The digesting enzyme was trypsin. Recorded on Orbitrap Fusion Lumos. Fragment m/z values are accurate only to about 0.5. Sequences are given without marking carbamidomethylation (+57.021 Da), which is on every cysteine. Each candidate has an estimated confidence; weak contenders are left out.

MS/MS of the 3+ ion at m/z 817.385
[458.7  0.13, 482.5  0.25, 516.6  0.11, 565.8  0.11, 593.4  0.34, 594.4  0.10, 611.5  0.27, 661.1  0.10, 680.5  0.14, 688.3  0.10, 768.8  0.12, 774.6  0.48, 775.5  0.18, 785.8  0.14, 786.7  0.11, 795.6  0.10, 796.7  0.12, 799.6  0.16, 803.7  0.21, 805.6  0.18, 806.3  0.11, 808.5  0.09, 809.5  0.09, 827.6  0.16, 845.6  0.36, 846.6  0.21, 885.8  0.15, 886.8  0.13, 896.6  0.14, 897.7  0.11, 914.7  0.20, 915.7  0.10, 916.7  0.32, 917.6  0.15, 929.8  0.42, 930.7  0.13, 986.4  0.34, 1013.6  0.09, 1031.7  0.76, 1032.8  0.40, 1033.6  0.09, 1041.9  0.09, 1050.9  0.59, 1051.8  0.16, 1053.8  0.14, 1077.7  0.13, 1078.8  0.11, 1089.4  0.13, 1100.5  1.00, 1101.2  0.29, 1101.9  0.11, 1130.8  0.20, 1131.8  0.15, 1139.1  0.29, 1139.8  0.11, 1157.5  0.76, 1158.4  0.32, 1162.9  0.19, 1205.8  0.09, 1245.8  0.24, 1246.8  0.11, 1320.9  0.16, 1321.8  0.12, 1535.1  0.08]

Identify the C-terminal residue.
Arginine, written R.

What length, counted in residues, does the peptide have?
Peptide length = 21 residues.

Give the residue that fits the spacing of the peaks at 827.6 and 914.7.
It works out to 87.1, which fits serine (S) (residue mass 87.0).

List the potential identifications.
* HNVEISFSYQDVDAAYEHAVR (prob. 99%)

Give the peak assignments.
y19(2+) at 1100.5 | y9 at 1031.7 | y20(2+) at 1157.5 | y18(2+) at 1050.9 | y6 at 774.6 | y16(2+) at 929.8 | y9 M+1 at 1032.8 | y7 at 845.6 | y17(2+) at 986.4 | b5 at 593.4 | y8 at 916.7 | y5 at 611.5 | y4 at 482.5 | y11 at 1245.8 | y7 M+1 at 846.6 | b14(2+) or y14-H2O(2+) at 803.7 | y10 at 1130.8 | b8 at 914.7 | y6 M+1 at 775.5 | b7 at 827.6 | b11 at 1320.9 | a7 at 799.6 | y8 M+1 at 917.6 | y10 M+1 at 1131.8 | b6 at 680.5 | b8-H2O at 896.6 | b18(2+) at 1053.8 | b9 at 1077.7 | b19(2+) at 1089.4 | b11 M+1 at 1321.8 | y11 M+1 at 1246.8 | y9(2+) at 516.6 | b9 M+1 at 1078.8 | b11(2+) at 661.1 | b8 M+1 at 915.7 | b10 at 1205.8 | b7-H2O at 809.5